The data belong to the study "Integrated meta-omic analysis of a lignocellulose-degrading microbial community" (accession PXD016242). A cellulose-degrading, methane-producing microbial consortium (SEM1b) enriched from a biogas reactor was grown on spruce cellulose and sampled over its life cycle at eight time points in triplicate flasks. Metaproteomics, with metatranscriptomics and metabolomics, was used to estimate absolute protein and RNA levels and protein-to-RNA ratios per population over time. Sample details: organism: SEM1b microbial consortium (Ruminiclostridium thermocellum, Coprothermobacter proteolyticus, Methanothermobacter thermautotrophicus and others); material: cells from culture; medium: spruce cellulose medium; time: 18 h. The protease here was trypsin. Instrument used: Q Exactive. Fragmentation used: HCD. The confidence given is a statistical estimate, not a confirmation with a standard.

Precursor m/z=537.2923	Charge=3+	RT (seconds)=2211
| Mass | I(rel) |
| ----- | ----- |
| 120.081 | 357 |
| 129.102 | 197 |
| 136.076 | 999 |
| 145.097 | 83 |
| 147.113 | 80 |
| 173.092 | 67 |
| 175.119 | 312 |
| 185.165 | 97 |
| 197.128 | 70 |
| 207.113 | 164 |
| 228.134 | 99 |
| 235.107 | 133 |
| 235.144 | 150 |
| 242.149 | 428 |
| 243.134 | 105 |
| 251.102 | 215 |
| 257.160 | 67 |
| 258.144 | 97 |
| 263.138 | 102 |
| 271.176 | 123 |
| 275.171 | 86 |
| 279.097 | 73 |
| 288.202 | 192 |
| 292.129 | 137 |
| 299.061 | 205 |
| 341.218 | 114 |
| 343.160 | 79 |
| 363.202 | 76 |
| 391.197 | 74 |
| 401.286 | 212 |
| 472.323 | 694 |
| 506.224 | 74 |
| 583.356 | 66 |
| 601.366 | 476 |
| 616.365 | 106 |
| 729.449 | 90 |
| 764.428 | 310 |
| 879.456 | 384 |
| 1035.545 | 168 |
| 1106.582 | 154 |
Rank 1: GAIVYAGVDYEAILR
Chance of being right: 99%
Runners-up: -
Mods: none; Formula: C74H116N18O22; Precursor error: +2.4 ppm; Bond coverage: 11 of 14; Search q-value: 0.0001; Protein match: CobW/HypB/UreG nucleotide-binding domain-containing protein (COPRO5265_1089, B5Y9F3); Neutral mass: 1608.855 Da; Residues the ladder does not order: G1-I3, G7-V8
Explained peaks:
ion	m/z
imm. Y	136.076
y1+	175.119
internal YA-CO	207.113
internal AGV	228.134
internal YA	235.107
internal VY-CO	235.144
b3+	242.149
internal DY-CO	251.102
internal VY	263.138
y2-NH3+	271.176
internal DY	279.097
y2+	288.202
internal YAG	292.129
b4+	341.218
internal AGVD	343.160
internal VYAG	391.197
y3+	401.286
y4+	472.323
y5-H2O+	583.356
y5+	601.366
y6+	764.428
y7+	879.456
y9+	1035.545
y10+	1106.582